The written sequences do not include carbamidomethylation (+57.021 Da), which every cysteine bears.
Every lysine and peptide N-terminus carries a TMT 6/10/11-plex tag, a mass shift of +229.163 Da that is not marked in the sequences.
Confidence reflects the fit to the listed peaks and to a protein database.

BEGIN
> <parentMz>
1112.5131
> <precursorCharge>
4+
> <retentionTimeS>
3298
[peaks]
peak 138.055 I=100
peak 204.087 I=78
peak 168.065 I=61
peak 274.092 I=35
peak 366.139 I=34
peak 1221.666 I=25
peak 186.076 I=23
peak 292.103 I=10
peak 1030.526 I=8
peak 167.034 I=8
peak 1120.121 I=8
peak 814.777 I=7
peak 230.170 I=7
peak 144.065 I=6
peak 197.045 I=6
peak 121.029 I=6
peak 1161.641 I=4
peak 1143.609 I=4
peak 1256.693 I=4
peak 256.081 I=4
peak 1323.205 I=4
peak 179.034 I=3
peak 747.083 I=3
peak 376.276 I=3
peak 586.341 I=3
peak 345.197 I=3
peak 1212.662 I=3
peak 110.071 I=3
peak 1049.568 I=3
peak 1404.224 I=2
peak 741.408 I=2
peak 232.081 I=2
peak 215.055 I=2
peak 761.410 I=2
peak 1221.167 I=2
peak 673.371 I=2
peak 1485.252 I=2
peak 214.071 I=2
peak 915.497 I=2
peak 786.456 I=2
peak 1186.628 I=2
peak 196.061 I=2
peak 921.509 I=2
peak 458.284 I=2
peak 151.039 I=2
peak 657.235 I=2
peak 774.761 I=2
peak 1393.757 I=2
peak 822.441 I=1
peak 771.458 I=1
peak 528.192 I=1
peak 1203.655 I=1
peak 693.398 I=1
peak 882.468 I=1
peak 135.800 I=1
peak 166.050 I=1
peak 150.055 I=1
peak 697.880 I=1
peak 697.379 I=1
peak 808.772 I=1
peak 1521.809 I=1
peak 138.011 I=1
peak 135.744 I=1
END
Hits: {"DLQSLEDILHQVENK carrying about 2206 Da of N-glycan of unsettled composition, taking the precursor as the M+2 isotope peak": 0.90}
Observed mass: 4446.023 Da
Fragment ions: 110.071 immonium H | 138.055 HexNAc fragment | 144.065 HexNAc fragment | 168.065 HexNAc-2H2O | 186.076 HexNAc-H2O | 204.087 HexNAc | 230.170 cleaved tag | 274.092 NeuAc-H2O | 292.103 NeuAc | 345.197 b1 | 366.139 HexHexNAc | 376.276 y1 | 458.284 b2 | 528.192 Hex2HexNAc | 586.341 b3 | 657.235 HexHexNAcNeuAc | 673.371 b4 | 697.379 b10++ | 697.880 b10++ M+1 | 747.083 Y0+++ | 761.410 b11++ | 786.456 b5 | 814.777 Y1+++ | 915.497 b6 | 1030.526 b7 | 1120.121 Y0++ | 1143.609 b8 | 1221.666 Y1++ | 1256.693 b9 | 1323.205 Y2++ | 1393.757 b10 | 1404.224 Y3++ | 1485.252 Y4++ | 1521.809 b11

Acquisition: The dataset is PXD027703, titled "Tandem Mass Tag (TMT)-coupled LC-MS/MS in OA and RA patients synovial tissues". Derived from Homo sapiens. Sample details: run type: fraction series; material: synovial tissue; mixed groups: rheumatoid arthritis pools and osteoarthritis pools; extract: high pH reversed-phase peptide fraction. Digestion was done with trypsin. Acquired on Q Exactive with HCD.